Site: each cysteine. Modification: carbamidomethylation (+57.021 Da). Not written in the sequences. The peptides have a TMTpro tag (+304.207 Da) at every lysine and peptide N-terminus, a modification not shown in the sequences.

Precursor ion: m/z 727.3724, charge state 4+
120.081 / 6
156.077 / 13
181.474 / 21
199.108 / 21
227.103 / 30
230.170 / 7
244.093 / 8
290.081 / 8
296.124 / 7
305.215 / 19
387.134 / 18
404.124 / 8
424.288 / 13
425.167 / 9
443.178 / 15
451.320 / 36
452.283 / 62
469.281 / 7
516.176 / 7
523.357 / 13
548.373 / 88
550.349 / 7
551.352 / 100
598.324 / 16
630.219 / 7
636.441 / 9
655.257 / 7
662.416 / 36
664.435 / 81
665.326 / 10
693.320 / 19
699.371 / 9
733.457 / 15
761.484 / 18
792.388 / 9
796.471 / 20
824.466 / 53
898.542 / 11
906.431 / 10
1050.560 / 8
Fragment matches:
120.081 immonium F
199.108 internal-PE-CO
227.103 internal-PE
244.093 internal-EN
290.081 internal-EC
305.215 intact tag
387.134 internal-CPE
404.124 internal-CEN
424.288 a1
443.178 internal-PETD
451.320 y1
452.283 b1
516.176 internal-PECE
523.357 a2
548.373 y2
551.352 b2
630.219 internal-PECEN
636.441 a3
662.416 y3
664.435 b3
693.320 internal-PETDLH
761.484 y4
796.471 a4
824.466 b4
898.542 y5
1050.560 b6
Suggested sequence: FVLCPECENPETDLHVNPK (confidence 99%)
PTMs: only the fixed ones | Calculated mass: 2905.4599 Da | Error: +0.2 ppm | Bond coverage: 10 of 18 | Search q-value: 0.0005 | Precursor neutral mass: 2905.460 Da | Order taken from the database: P5-E6, C7-L14

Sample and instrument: Species in the dataset: Homo sapiens and Mus musculus. Cleaved with trypsin. Recorded with HCD fragmentation (instrument: Orbitrap Eclipse).